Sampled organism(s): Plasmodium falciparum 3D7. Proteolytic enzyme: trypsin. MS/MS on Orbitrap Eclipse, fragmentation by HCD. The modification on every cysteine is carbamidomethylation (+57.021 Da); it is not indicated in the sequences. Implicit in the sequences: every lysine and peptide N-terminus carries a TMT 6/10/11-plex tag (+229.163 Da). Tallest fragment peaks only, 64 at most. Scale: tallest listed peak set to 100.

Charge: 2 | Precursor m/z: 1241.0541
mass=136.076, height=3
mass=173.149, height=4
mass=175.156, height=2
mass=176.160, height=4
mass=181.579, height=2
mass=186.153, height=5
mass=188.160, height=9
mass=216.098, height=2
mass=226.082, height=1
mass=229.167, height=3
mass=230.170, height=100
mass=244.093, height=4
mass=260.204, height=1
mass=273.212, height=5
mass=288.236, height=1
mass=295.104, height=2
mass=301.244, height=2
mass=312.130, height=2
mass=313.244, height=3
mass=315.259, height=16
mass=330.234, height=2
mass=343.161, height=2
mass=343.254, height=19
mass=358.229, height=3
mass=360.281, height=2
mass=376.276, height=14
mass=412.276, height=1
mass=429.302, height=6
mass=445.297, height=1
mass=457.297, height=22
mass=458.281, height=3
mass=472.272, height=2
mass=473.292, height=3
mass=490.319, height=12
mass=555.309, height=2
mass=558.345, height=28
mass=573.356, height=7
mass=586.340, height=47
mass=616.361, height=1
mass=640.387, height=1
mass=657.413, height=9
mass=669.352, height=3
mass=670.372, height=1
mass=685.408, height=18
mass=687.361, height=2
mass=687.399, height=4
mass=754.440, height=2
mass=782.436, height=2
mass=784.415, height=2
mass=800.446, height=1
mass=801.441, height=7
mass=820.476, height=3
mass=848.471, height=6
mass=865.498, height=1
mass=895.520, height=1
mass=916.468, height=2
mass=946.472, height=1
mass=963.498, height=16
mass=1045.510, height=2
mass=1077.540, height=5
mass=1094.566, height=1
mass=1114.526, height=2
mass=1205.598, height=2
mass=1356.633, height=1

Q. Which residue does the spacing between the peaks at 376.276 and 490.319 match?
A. The step is 114.043; asparagine (N) has residue mass 114.043 and matches it.

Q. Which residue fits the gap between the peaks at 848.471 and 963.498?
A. The peaks are 115.027 apart, matching aspartate (D) with residue mass 115.027.

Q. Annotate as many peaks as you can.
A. 376.28 (y1 +K) | 490.32 (y2 +N) | 343.25 (b1 +L) | 457.30 (b2 +N) | 586.34 (b3 +E) | 685.41 (b4 +V) | 848.47 (b5 +Y) | 963.50 (b6 +D) | 1077.54 (b7 +N) | 1205.60 (b8 +Q) | 473.29 (y2-NH3) | 573.36 (y3-CH4SO) | 687.40 (y4-CH4SO) | 801.44 (y5-CH4SO) | 916.47 (y6-CH4SO) | 1045.51 (y7-CH4SO) | 946.47 (b6-NH3) | 315.26 (a1) | 429.30 (a2) | 558.35 (a3) | 657.41 (a4) | 820.48 (a5) | 216.10 (internal NE-CO) | 226.08 (internal NE-H2O) | 244.09 (internal NE) | 343.16 (internal NEV) | 136.08 (imm(Y)) | 230.17 (tag ion)

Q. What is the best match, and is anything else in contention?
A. LNEVYDNQS(+79.97)EDNNM(+15.99)NK
Conf.: confident, 99%

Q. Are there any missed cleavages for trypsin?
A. There are none.